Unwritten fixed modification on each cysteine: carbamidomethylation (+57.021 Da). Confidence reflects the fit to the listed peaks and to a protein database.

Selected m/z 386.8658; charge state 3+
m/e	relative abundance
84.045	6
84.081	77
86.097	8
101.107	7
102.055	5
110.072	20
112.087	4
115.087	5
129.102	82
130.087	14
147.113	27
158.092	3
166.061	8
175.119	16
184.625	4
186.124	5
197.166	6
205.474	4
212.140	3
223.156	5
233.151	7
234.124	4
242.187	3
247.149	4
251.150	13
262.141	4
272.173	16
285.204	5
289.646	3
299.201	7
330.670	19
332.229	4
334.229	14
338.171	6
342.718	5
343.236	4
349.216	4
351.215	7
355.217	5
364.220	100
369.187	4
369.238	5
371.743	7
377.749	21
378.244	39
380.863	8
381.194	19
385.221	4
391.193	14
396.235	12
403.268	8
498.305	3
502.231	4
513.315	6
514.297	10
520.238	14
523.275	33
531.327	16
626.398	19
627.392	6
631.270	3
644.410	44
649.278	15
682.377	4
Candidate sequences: {"RKPQEESER": "very likely, 90%"}
PTMs: none | Error: -2.9 ppm | Bond coverage: 5 of 8 | Protein's organism: Homo sapiens | Measured neutral mass: 1157.576 Da | Residues whose order the peaks leave open: R1-K2, P3-Q4, S7-E8
Ions assigned:
- 84.045: imm. E-H2O
- 84.081: imm. K-NH3
- 101.107: imm. K
- 102.055: imm. E
- 112.087: imm. R-NH3
- 158.092: y_1-NH3
- 175.119: y_1
- 247.149: b_4-NH3^2
- 285.204: b_2
- 380.863: prec-H2O^3
- 381.194: prec-NH3^3
- 391.193: y_3
- 502.231: y_4-H2O
- 520.238: y_4
- 631.270: y_5-H2O
- 649.278: y_5

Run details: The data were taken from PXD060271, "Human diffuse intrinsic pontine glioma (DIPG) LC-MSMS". The sample was taken from Homo sapiens. Whole cell lysates pulled down with anti-Flag affinity gel; eluates run on SDS-PAGE, Coomassie-stained, all bands excised and in-gel digested; LC-MS/MS on Q Exactive HF; proteins searched against human UniProt at 1% FDR. Conditions of this sample: material: cells; extract: anti-Flag immunoprecipitation. Cleaved with trypsin. Fragmentation: HCD; instrument: Q Exactive HF.